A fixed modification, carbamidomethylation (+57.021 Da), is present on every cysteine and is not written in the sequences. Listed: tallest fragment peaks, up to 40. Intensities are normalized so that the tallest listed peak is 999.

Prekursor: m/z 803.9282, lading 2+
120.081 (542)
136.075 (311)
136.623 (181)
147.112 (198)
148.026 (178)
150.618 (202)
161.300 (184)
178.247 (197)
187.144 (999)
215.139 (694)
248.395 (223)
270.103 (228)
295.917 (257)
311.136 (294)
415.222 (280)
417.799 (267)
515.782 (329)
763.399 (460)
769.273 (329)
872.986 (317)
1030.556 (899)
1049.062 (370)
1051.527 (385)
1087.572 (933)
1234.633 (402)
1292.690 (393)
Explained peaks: 147.112 [y1+], 763.399 [y7+], 1030.556 [y10+], 515.782 [y10++], 1087.572 [y11+], 1234.633 [y12+], 215.139 [b2+], 187.144 [a2+], 120.081 [imm. F]
Rank 1: TLTGFGPGLAMETALK, 90%
Elemental formula: C72H119N17O22S | Calculated mass: 1605.8436 Da | Precursor mass error: -1.1 ppm | Explained intensity: 54% | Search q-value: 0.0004 | Taxon: Mus musculus

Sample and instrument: Taxon: Mus musculus. Recorded for this sample: strain: B16F10; material: cells; genotype: stable expression of TurboID-MFN2; extract: streptavidin pull-down of biotinylated proteins. enzyme=trypsin. Precursors were fragmented using HCD; instrument: Q Exactive.